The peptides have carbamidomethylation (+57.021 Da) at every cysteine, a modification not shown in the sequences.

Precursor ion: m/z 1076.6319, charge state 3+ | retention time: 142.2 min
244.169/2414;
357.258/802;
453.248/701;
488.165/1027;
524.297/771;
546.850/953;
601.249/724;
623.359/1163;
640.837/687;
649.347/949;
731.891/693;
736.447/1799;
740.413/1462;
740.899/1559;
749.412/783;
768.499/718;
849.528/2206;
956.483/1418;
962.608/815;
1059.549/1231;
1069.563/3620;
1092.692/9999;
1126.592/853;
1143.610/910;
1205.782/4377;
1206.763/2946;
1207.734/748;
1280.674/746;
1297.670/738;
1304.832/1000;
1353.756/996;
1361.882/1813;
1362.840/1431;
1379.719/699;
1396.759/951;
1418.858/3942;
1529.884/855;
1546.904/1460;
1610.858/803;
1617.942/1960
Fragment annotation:
m/z 244.17: y2
m/z 357.26: y3
m/z 453.25: internal PNIQ
m/z 488.17: b4
m/z 546.85: y10 2+
m/z 601.25: b5
m/z 623.36: internal PNIQAV
m/z 640.84: b11-NH3 2+
m/z 649.35: b11 2+
m/z 740.41: b13-H2O 2+
m/z 740.90: b13-NH3 2+
m/z 749.41: b13 2+
m/z 768.50: y7
m/z 956.48: b8
m/z 1069.56: b9
m/z 1092.69: y10
m/z 1126.59: b10
m/z 1205.78: y11
m/z 1280.67: b11-NH3
m/z 1297.67: b11
m/z 1304.83: y12
m/z 1361.88: y13
m/z 1379.72: b12-NH3
m/z 1396.76: b12
m/z 1418.86: y14
m/z 1529.88: y15-NH3
m/z 1546.90: y15
m/z 1610.86: b14
m/z 1617.94: y16
First choice: NDEELNKLLGK[Carbamyl]VTIAQGGVLPNIQAVLLPK
ID confidence: 90%
Precursor error: +13.9 ppm; Matched intensity: 77%; Cleavages seen: 18 of 29; Precursor neutral mass: 3226.874 Da

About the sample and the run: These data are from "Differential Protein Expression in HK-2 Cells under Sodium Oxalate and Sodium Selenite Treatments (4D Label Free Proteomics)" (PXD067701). Sample species: Homo sapiens. Sample details: strain: HK-2; material: cells. Digest: trypsin. Spectra were acquired by HCD fragmentation; the instrument was Q Exactive.